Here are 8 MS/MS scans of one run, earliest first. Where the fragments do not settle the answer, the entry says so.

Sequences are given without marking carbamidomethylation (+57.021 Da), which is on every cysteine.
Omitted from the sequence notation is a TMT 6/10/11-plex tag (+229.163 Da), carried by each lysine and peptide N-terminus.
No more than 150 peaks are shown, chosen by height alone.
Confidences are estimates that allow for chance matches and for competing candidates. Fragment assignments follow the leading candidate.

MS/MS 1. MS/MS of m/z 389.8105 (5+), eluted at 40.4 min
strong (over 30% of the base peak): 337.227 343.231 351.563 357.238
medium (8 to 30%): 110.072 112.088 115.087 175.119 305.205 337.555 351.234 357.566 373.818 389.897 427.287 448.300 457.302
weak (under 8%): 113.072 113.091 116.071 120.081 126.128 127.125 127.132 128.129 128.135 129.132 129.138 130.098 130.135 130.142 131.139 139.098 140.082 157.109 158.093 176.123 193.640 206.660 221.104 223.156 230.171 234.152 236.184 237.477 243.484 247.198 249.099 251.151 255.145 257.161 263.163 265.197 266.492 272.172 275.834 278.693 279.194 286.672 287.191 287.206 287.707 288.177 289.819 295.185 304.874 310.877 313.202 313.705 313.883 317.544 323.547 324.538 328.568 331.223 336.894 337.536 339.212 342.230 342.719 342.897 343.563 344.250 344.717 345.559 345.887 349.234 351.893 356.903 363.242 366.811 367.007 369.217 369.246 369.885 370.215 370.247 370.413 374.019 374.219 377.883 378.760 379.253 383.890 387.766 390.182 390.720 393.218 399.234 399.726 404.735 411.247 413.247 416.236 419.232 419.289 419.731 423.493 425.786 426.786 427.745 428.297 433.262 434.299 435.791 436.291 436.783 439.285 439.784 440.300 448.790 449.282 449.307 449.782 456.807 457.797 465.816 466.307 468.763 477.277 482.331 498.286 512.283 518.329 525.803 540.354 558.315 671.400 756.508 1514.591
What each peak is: 175.119 [y1+] | 112.088 [imm(R-NH3)] | 110.072 [imm(H)] | 128.129 [reporter ion] | 127.132 [reporter ion] | 413.247 [y6++] | 129.138 [reporter ion] | 128.135 [reporter ion] | 558.315 [y4-NH3+] | 131.139 [reporter ion] | 130.135 [reporter ion] | 129.132 [reporter ion] | 243.484 [b4+++] | 126.128 [reporter ion] | 344.717 [y5++] | 370.215 [p-H3PO4^5] | 272.172 [y2+] | 120.081 [imm(F)] | 157.109 [y1-H2O+] | 130.142 [reporter ion] | 127.125 [reporter ion] | 525.803 [y8++] | 468.763 [y7-NH3++] | 176.123 [y1+ 13C] | 370.413 [p-H3PO4^5 13C] | 230.171 [tag ion] | 399.234 [b5-H3PO4++] | 275.834 [y6+++] | 255.145 [y2-NH3+] | 477.277 [y7++] | 287.191 [b1+] | 158.093 [y1-NH3+] | 671.400 [y5-NH3+] | 113.091 [imm(R-NH3) 13C] | 416.236 [b2+] | 411.247 [y3-NH3+] | 286.672 [b3++] | 288.177 [y4++] | 404.735 [y6-NH3++]
Candidate: GERRS(+79.97)PQHLFRPR (confidence 99%)
Modifications: phosphorylation on S5
Backbone bonds with an ion: 11 of 12
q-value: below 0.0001
Taxon: Mus musculus
Precursor neutral mass: 1944.016 Da

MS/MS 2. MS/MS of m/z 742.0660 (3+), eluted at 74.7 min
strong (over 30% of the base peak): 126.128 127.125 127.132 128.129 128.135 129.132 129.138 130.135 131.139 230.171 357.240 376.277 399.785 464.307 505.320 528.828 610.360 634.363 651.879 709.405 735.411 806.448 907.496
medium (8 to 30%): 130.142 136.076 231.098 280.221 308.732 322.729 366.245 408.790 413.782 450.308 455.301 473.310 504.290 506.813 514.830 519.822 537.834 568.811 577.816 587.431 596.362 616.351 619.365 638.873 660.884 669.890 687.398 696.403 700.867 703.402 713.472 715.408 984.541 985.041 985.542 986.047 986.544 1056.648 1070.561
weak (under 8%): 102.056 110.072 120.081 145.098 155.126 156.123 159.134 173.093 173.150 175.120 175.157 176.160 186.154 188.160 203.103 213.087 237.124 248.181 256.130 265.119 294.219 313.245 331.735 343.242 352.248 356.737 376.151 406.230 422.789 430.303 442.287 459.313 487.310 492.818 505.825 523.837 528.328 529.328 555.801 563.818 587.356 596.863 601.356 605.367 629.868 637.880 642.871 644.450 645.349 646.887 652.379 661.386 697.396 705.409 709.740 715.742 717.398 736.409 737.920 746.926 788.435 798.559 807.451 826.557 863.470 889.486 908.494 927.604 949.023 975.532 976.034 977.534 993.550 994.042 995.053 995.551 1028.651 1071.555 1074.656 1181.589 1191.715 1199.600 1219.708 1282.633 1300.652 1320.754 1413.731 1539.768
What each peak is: 130.135 [reporter ion] | 128.129 [reporter ion] | 127.132 [reporter ion] | 128.135 [reporter ion] | 129.138 [reporter ion] | 127.125 [reporter ion] | 129.132 [reporter ion] | 230.171 [tag ion] | 528.828 [b6-H3PO4++] | 131.139 [reporter ion] | 357.240 [b3-H3PO4++] | 126.128 [reporter ion] | 709.405 [p-H3PO4+++] | 735.411 [y4+] | 505.320 [y2+] | 806.448 [y5+] | 376.277 [y1+] | 464.307 [b5-H3PO4++] | 907.496 [y6+] | 610.360 [b7-H3PO4++] | 634.363 [y3+] | 660.884 [b8-H3PO4++] | 130.142 [reporter ion] | 413.782 [b4-H3PO4++] | 136.076 [imm(Y)] | 1070.561 [y7+] | 696.403 [b9-H3PO4++] | 1056.648 [b6-H3PO4+] | 322.729 [b2++] | 504.290 [b5-H2O++] | 700.867 [b8-H2O++] | 568.811 [b6-H2O++] | 231.098 [int TE] | 616.351 [y3-H2O+] | 577.816 [b6++] | 587.431 [b1+] | 713.472 [b3-H3PO4+] | 1199.600 [y8+] | 1300.652 [y9+] | 746.926 [b10-H3PO4++] | 529.328 [b6-H3PO4++ 13C] | 406.230 [b3++] | 145.098 [int TA-CO] | 644.450 [b2+] | 203.103 [int TE-CO] | 826.557 [b4-H3PO4+] | 173.093 [int TA] | 889.486 [y6-H2O+] | 102.056 [imm(E)] | 265.119 [int YT] | 927.604 [b5-H3PO4+] | 709.740 [p-H3PO4+++ 13C] | 487.310 [y2-H2O+] | 1219.708 [b7-H3PO4+] | 294.219 [b1++] | 213.087 [int TE-H2O] | 1413.731 [y10+] | 1181.589 [y8-H2O+] | 717.398 [y4-H2O+] | 1071.555 [y7+ 13C] | 1282.633 [y9-H2O+] | 807.451 [y5+ 13C] | 237.124 [int YT-CO] | 788.435 [y5-H2O+] | 661.386 [b8-H3PO4++ 13C] | 736.409 [y4+ 13C] | 1539.768 [y12-H3PO4+] | 1320.754 [b8-H3PO4+] | 908.494 [y6+ 13C]
Candidate: KGS(+79.97)ITEYTATEEK (confidence 99%)
Modifications: phosphorylation on S3
Backbone bonds with an ion: 12 of 12
Taxon: Mus musculus
Precursor neutral mass: 2223.176 Da

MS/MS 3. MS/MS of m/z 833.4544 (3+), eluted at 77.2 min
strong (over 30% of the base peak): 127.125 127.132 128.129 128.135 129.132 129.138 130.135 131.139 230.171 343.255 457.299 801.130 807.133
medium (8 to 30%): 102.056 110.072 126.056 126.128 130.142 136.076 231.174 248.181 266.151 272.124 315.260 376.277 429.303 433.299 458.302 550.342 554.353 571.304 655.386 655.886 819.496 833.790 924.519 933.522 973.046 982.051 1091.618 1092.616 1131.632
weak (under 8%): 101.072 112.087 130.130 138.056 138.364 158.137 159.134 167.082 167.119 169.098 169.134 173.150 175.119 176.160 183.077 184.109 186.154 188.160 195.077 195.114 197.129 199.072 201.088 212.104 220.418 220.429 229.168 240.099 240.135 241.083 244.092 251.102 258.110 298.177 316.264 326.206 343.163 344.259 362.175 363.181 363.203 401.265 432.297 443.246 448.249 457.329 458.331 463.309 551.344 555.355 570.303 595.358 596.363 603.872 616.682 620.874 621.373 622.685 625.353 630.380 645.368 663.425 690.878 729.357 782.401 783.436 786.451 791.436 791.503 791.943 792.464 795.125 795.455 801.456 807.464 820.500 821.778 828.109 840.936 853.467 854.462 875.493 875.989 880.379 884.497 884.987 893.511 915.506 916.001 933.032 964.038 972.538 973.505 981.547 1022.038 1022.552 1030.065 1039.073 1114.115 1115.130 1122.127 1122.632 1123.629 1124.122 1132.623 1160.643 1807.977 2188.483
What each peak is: 230.171 [tag ion] | 127.132 [reporter ion] | 129.138 [reporter ion] | 130.135 [reporter ion] | 129.132 [reporter ion] | 127.125 [reporter ion] | 457.299 [b2+] | 131.139 [reporter ion] | 343.255 [b1+] | 128.135 [reporter ion] | 128.129 [reporter ion] | 126.128 [reporter ion] | 130.142 [reporter ion] | 315.260 [a1+] | 376.277 [y1+] | 458.302 [b2+ 13C] | 655.386 [b11-H3PO4++] | 655.886 [b11-H3PO4++ 13C] | 429.303 [a2+] | 554.353 [b3+] | 102.056 [imm(E)] | 819.496 [b6+] | 1091.618 [y8+] | 550.342 [y3+] | 266.151 [int PPA] | 1092.616 [y8+ 13C] | 231.174 [tag ion 13C] | 620.874 [b10++] | 363.203 [int PPPA] | 463.309 [y2+] | 972.538 [y17-H3PO4++] | 663.425 [y4+] | 820.500 [b6+ 13C] | 792.464 [y5+] | 344.259 [b1+ 13C] | 791.503 [a6+] | 130.130 [reporter ion] | 893.511 [y6+] | 316.264 [a1+ 13C] | 555.355 [b3+ 13C] | 1160.643 [y9-H3PO4+] | 621.373 [b10++ 13C] | 551.344 [y3+ 13C] | 112.087 [imm(R-NH3)]
Candidate: LNPPPAPPARS(+79.97)PTTELSSK (confidence 99%)
Modifications: phosphorylation on S11
Backbone bonds with an ion: 12 of 18
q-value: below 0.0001
Taxon: Mus musculus
Precursor neutral mass: 2497.341 Da

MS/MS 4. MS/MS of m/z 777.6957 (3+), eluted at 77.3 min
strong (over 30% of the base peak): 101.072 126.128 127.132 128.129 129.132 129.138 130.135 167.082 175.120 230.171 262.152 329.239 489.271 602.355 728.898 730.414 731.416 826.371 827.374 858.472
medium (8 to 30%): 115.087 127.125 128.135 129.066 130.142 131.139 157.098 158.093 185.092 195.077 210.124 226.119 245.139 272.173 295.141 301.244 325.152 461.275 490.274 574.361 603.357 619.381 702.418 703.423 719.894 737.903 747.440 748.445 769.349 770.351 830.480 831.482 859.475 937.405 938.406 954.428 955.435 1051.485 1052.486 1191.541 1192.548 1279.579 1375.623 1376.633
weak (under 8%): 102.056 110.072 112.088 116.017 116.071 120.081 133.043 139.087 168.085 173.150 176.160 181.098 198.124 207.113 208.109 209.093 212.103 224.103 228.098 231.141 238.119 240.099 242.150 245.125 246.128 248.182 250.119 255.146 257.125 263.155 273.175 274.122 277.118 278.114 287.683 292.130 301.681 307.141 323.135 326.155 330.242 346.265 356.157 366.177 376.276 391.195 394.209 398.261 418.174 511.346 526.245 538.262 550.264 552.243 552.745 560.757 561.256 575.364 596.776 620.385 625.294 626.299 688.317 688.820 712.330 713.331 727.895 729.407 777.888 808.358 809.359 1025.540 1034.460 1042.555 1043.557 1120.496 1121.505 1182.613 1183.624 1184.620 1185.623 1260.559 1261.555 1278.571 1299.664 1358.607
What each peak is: 489.271 [b2+] | 730.414 [b4+] | 826.371 [y8+] | 602.355 [b3+] | 167.082 [int PS-H2O] | 858.472 [b5+] | 230.171 [tag ion] | 101.072 [imm(Q)] | 262.152 [y2+] | 731.416 [b4+ 13C] | 129.138 [reporter ion] | 329.239 [b1+] | 128.129 [reporter ion] | 129.132 [reporter ion] | 130.135 [reporter ion] | 827.374 [y8+ 13C] | 127.132 [reporter ion] | 175.120 [y1+] | 126.128 [reporter ion] | 127.125 [reporter ion] | 859.475 [b5+ 13C] | 131.139 [reporter ion] | 128.135 [reporter ion] | 574.361 [a3+] | 490.274 [b2+ 13C] | 130.142 [reporter ion] | 937.405 [y9-NH3+] | 954.428 [y9+] | 1051.485 [y10+] | 603.357 [b3+ 13C] | 830.480 [a5+] | 1052.486 [y10+ 13C] | 955.435 [y9+ 13C] | 301.244 [a1+] | 702.418 [a4+] | 769.349 [y7+] | 226.119 [int QP] | 938.406 [y9-NH3+ 13C] | 1279.579 [y13-H3PO4+ 13C] | 157.098 [int PS-CO] | 185.092 [int PS] | 461.275 [a2+] | 1375.623 [y14-H3PO4+] | 1192.548 [y12-H3PO4+ 13C] | 831.482 [a5+ 13C] | 1191.541 [y12-H3PO4+] | 158.093 [y1-NH3+] | 770.351 [y7+ 13C] | 703.423 [a4+ 13C] | 1278.571 [y13-H3PO4+] | 712.330 [y6+] | 625.294 [y5+] | 575.364 [a3+ 13C] | 112.088 [imm(R-NH3)] | 1183.624 [b9-H3PO4+ 13C] | 561.256 [y11-H3PO4++ 13C] | 245.125 [y2-NH3+] | 1120.496 [y11-H3PO4+] | 560.757 [y11-H3PO4++] | 538.262 [y4+] | 120.081 [imm(F)] | 526.245 [y10++] | 1042.555 [b7+] | 133.043 [imm(C(cam))] | 1121.505 [y11-H3PO4+ 13C] | 330.242 [b1+ 13C] | 1182.613 [b9-H3PO4+] | 257.125 [int QQ] | 198.124 [int QP-CO] | 263.155 [y2+ 13C] | 1034.460 [y10-NH3+] | 246.128 [int CL-CO] | 808.358 [y8-H2O+] | 1043.557 [b7+ 13C] | 626.299 [y5+ 13C] | 1025.540 [b7-NH3+] | 242.150 [int LQ] | 102.056 [imm(E)] | 274.122 [int CL] | 168.085 [int PS-H2O 13C] | 713.331 [y6+ 13C] | 391.195 [y3+] | 688.317 [y14-H3PO4++] | 277.118 [int FE] | 1184.620 [b9-H3PO4+ 13C2] | 809.359 [y8-H2O+ 13C]
Candidate: VCLQQPSAS(+79.97)PQGGSSFESR (confidence 99%)
Modifications: phosphorylation on S9
Backbone bonds with an ion: 16 of 18
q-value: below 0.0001
Taxon: Mus musculus
Precursor neutral mass: 2330.065 Da

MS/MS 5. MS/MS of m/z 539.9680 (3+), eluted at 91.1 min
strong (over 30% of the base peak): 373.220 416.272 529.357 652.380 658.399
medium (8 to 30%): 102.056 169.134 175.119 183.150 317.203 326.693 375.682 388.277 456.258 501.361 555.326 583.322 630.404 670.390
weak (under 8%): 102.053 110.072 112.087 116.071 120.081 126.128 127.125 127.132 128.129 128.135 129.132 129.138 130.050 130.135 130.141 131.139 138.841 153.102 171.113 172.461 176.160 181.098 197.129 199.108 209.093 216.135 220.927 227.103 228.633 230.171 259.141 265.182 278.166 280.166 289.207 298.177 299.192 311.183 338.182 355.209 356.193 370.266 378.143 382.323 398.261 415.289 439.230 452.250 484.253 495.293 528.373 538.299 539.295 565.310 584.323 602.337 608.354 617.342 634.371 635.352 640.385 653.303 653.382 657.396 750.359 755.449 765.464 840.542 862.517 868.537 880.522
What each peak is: 658.399 [b4+] | 652.380 [y6-H3PO4+] | 416.272 [b2+] | 529.357 [b3+] | 373.220 [y3+] | 102.056 [imm(E)] | 555.326 [y5-H3PO4+] | 317.203 [b1+] | 456.258 [y4-H3PO4+] | 630.404 [a4+] | 388.277 [a2+] | 326.693 [y6-H3PO4++] | 169.134 [int PV-CO] | 175.119 [y1+] | 375.682 [y6++] | 501.361 [a3+] | 755.449 [b5+] | 230.171 [tag ion] | 127.132 [reporter ion] | 750.359 [y6+] | 356.193 [y3-NH3+] | 130.135 [reporter ion] | 181.098 [int PT-H2O] | 862.517 [y8-H3PO4+] | 129.132 [reporter ion] | 127.125 [reporter ion] | 128.129 [reporter ion] | 129.138 [reporter ion] | 868.537 [b6+] | 130.141 [reporter ion] | 126.128 [reporter ion] | 197.129 [int PV] | 131.139 [reporter ion] | 209.093 [int EP-H2O] | 840.542 [a6+] | 227.103 [int EP] | 199.108 [int PT] | 278.166 [y5-H3PO4++] | 128.135 [reporter ion] | 289.207 [a1+] | 765.464 [y7-H3PO4+] | 378.143 [int PVT(+79.97)] | 398.261 [b2-H2O+] | 653.382 [y6-H3PO4+ 13C] | 355.209 [y3-H2O+] | 112.087 [imm(R-NH3)] | 259.141 [y2-NH3+] | 640.385 [b4-H2O+] | 228.633 [y4-H3PO4++] | 653.303 [y5+] | 171.113 [int PT-CO]
Candidate: SVIEPLPVT(+79.97)PTR (confidence 99%)
Modifications: phosphorylation on T9
Backbone bonds with an ion: 9 of 11
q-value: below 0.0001
Taxon: Mus musculus
Precursor neutral mass: 1616.882 Da

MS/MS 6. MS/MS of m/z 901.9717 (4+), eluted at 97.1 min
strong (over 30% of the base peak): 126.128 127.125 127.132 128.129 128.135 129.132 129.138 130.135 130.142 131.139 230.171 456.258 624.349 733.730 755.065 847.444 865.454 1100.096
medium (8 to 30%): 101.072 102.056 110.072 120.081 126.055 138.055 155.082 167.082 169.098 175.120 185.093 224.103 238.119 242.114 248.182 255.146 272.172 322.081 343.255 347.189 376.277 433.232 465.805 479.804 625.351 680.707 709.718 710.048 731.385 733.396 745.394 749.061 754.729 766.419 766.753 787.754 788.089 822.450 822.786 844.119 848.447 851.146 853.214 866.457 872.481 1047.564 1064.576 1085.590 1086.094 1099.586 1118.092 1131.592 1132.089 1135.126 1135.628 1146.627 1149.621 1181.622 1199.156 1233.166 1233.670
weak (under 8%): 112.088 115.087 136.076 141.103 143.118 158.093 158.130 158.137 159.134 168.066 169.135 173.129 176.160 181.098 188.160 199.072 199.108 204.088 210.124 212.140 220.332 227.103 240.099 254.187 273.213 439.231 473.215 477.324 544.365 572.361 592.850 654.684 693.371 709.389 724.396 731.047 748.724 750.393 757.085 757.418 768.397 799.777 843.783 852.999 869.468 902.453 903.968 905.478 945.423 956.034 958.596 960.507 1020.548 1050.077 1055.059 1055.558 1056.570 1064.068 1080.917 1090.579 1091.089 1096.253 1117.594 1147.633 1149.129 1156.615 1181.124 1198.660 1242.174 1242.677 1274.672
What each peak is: 129.138 [reporter ion] | 127.132 [reporter ion] | 130.135 [reporter ion] | 230.171 [tag ion] | 127.125 [reporter ion] | 129.132 [reporter ion] | 128.135 [reporter ion] | 131.139 [reporter ion] | 128.129 [reporter ion] | 624.349 [y6+] | 126.128 [reporter ion] | 130.142 [reporter ion] | 847.444 [y9-H3PO4+] | 456.258 [y4+] | 755.065 [b16+++ 13C] | 479.804 [b4++] | 754.729 [b16+++] | 175.120 [y1+] | 1047.564 [y11-H3PO4+] | 788.089 [b17+++ 13C] | 848.447 [y9-H3PO4+ 13C] | 255.146 [y2-NH3+] | 625.351 [y6+ 13C] | 1132.089 [b16++ 13C] | 272.172 [y2+] | 1181.622 [b17++ 13C] | 1131.592 [b16++] | 787.754 [b17+++] | 102.056 [imm(E)] | 343.255 [b1+] | 731.385 [b15+++ 13C] | 322.081 [int PGS(+79.97)] | 347.189 [y7-H3PO4++] | 1146.627 [y12-H3PO4+] | 731.047 [b15+++] | 693.371 [y7-H3PO4+] | 1181.124 [b17++] | 439.231 [y4-NH3+] | 750.393 [y8-H3PO4+] | 945.423 [y9+] | 958.596 [b4+] | 473.215 [y9++] | 112.088 [imm(R-NH3)] | 592.850 [b6++] | 1147.633 [y12-H3PO4+ 13C] | 158.093 [y1-NH3+]
Candidate: LEKEPEEGM(+15.99)RESITSAVVSLPGS(+79.97)PAPSPR (confidence 95%)
Modifications: oxidation on M9 and phosphorylation on S23
Backbone bonds with an ion: 11 of 28
Taxon: Mus musculus
Precursor neutral mass: 3603.858 Da

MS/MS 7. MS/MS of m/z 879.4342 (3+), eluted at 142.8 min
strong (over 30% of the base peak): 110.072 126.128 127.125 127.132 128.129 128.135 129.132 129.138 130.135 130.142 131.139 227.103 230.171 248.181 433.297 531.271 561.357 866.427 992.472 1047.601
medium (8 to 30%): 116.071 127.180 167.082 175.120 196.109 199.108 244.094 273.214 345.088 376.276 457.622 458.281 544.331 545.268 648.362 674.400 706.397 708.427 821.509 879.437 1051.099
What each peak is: 230.171 [tag ion] | 127.132 [reporter ion] | 131.139 [reporter ion] | 130.135 [reporter ion] | 129.132 [reporter ion] | 127.125 [reporter ion] | 126.128 [reporter ion] | 130.142 [reporter ion] | 128.135 [reporter ion] | 129.138 [reporter ion] | 128.129 [reporter ion] | 992.472 [b7-H3PO4+] | 1047.601 [y7+] | 561.357 [y3+] | 433.297 [y2+] | 866.427 [b5+] | 708.427 [y4+] | 706.397 [b4+] | 821.509 [y5+] | 376.276 [y1+] | 879.437 [p+++] | 458.281 [b2+] | 544.331 [y3-NH3+]
Candidate: LDTFCGS(+79.97)PPYAAPELFQGK (confidence 98%)
Modifications: phosphorylation on S7
Backbone bonds with an ion: 9 of 18
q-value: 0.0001
Precursor neutral mass: 2635.281 Da

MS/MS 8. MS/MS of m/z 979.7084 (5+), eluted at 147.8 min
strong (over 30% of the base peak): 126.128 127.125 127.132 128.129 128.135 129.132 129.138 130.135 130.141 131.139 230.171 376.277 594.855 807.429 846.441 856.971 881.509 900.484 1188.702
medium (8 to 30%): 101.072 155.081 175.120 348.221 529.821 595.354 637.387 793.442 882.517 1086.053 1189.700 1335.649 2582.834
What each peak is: 230.171 [tag ion] | 127.132 [reporter ion] | 127.125 [reporter ion] | 856.971 [b11++] | 128.129 [reporter ion] | 1188.702 [y8+] | 130.135 [reporter ion] | 881.509 [y5+] | 594.855 [y8++] | 126.128 [reporter ion] | 128.135 [reporter ion] | 129.132 [reporter ion] | 129.138 [reporter ion] | 130.141 [reporter ion] | 131.139 [reporter ion] | 376.277 [y1+] | 900.484 [b12++] | 807.429 [b10++] | 595.354 [y8++ 13C] | 529.821 [b5++] | 882.517 [y5+ 13C] | 1086.053 [b16-H3PO4++] | 1189.700 [y8+ 13C] | 637.387 [y3+] | 155.081 [int PG] | 101.072 [imm(Q)]
Candidate: SQQQKPEEEAVSSSQS(+79.97)PTATEIPGPLGSGLM(+15.99)PPLPFFNK (confidence 50%); alternatively SQQQKPEEEAVSSS(+79.97)QSPTATEIPGPLGSGLM(+15.99)PPLPFFNK (confidence 20%); alternatively SQQQKPEEEAVSS(+79.97)SQSPTATEIPGPLGSGLM(+15.99)PPLPFFNK (confidence 10%)
Precursor neutral mass: 4893.506 Da

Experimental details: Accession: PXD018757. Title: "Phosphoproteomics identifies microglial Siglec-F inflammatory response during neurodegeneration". Organism of origin: Mus musculus. The proteins had been digested by trypsin. Which fragmentation method? HCD.